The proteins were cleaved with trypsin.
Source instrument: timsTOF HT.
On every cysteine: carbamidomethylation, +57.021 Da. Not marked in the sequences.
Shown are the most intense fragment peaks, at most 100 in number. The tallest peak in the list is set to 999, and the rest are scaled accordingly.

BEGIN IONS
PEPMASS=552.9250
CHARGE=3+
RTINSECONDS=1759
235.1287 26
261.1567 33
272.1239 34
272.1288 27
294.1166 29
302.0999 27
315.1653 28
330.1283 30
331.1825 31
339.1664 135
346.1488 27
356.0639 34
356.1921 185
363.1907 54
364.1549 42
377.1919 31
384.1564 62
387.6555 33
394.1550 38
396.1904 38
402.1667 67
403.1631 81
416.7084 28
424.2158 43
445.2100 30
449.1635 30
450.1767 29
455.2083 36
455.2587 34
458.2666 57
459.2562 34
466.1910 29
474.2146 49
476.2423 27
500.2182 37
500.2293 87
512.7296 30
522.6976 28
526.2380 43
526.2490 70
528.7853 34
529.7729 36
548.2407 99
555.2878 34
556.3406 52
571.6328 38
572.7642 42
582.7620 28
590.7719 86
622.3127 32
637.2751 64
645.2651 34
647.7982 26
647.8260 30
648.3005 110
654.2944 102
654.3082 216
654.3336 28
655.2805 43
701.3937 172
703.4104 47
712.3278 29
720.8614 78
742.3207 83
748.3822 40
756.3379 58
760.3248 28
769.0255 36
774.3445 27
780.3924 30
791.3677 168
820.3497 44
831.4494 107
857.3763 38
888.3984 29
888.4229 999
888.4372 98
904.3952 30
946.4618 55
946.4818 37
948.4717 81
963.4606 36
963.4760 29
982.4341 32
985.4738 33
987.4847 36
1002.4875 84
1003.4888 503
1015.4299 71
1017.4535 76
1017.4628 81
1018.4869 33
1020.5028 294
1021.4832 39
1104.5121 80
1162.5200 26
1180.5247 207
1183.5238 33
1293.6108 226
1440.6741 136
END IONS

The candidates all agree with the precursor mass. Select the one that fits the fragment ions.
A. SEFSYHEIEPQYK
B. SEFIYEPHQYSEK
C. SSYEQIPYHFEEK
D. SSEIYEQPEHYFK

B fits best. Compare the matched b and y ions: 3 for A, 13 for B, 0 for C and 1 for D.

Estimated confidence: 99%
Explained peaks:
363.1907,y3
526.2490,y4
654.3082,y5
791.3677,y6
396.1904,y6^2
888.4229,y7
1017.4628,y8
1180.5247,y9
590.7719,y9^2
1293.6108,y10
1440.6741,y11
364.1549,b3
647.7982,b10^2
637.2751,y5-NH3
774.3445,y6-NH3
500.2293,y8-H2O^2
1162.5200,y9-H2O
712.3278,y11-NH3^2
526.2380,internal PHQY
742.3207,internal PHQYSE